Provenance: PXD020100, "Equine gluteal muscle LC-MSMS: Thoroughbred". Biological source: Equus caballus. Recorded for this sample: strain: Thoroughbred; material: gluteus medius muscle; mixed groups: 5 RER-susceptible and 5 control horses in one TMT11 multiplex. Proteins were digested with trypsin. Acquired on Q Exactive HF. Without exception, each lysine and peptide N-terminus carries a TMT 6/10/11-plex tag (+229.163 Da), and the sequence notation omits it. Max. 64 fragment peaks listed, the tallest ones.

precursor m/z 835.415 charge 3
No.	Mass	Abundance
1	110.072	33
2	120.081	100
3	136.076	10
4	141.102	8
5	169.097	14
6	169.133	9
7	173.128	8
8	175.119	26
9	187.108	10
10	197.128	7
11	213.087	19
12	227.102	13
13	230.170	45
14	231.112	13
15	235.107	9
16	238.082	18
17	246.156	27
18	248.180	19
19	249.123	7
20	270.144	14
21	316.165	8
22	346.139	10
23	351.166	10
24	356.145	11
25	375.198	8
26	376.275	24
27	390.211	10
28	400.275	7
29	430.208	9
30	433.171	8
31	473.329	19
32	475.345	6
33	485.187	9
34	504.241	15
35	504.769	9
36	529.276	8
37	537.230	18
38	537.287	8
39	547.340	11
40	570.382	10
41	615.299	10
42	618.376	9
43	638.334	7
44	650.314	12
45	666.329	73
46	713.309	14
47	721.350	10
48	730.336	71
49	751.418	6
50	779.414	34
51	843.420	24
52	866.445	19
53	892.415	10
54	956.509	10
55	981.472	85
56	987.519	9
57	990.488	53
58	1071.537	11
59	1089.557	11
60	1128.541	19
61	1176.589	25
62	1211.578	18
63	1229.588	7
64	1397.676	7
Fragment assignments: Imm-F (120.081) | b7+ (981.472) | b4+ (666.329) | y6+ (730.336) | y8+ (990.488) | intact tag (230.170) | b5+ (779.414) | y2+ (246.156) | y1+ (175.119) | y10+ (1176.589) | y7+ (843.420) | b8+ (1128.541) | b6+ (866.445) | b9-H2O+ (1211.578) | y4+ (504.241) | internal VS-H2O (169.097) | y6-NH3+ (713.309) | internal PE (227.102) | internal FT-H2O (231.112) | y9-H2O+ (1071.537) | y9+ (1089.557) | internal PEE (356.145) | internal VS (187.108) | Imm-Y (136.076) | internal PEEE (485.187) | y3+ (375.198) | b3+ (537.287) | internal FT (249.123) | b11-H2O+ (1397.676) | y11++ (638.334) | b9+ (1229.588) | a5+ (751.418)
Ranked matches:
1. YGSEISDFTVSVFIPEEEAR	almost certain
Mods: only the fixed ones
Elemental formula: C110[13C]4H171N24[15N]O38
Theoretical neutral mass: 2503.2321 Da
Matched intensity: 68%
Cleavages seen: 16 of 19
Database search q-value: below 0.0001
From protein: Myomesin-1 (MYOM1, A0A9L0SLX0)
Protein positions: 1661-1680
Precursor neutral mass: 2503.223 Da
Residues the ladder does not order: Y1-S3, P15-E16